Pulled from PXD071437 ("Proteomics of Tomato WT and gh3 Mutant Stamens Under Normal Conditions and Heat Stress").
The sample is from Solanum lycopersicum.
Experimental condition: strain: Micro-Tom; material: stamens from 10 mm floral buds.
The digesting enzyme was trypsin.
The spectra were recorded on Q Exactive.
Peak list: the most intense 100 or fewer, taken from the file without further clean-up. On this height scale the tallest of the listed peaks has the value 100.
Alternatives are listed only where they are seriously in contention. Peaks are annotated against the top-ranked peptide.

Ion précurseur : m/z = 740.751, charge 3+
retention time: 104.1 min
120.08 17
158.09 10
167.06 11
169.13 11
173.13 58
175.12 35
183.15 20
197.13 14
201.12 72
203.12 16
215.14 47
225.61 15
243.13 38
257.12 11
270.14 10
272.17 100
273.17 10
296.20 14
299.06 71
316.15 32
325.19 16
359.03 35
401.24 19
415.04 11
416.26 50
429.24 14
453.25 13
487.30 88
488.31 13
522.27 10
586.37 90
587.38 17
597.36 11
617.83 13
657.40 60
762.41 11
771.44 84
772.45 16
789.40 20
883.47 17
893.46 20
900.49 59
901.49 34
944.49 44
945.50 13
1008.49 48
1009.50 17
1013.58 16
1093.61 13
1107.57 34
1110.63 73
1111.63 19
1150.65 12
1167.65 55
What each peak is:
175.12 y1
416.26 y4
487.30 y5
586.37 y6
657.40 y7
771.44 y8
900.49 y9
1013.58 y10
1167.65 y12
201.12 b2
401.24 b4
597.36 b6
1110.63 b11
158.09 y1-NH3
883.47 y9-NH3
296.20 b3-H2O
1093.61 b11-NH3
173.13 a2
169.13 internal PV-CO
197.13 internal PV
215.14 internal LE-CO
243.13 internal LE
257.12 internal QQ
325.19 internal PVQ
453.25 internal PVQQ
587.38 y6+i
772.45 y8+i
901.49 y9+i
1111.63 b11+i
Top candidate: ISLSPVQQSLGPLENAVAGIAR
Estimated confidence: firm
Runners-up: -
Modified residues: none
Formula: C97H166N28O31
Bond coverage: 13 of 21
Protein: Plastid lipid-associated protein/fibrillin conserved domain-containing protein (LOC101266439, A0A3Q7HRQ8)
Position in protein: 272-293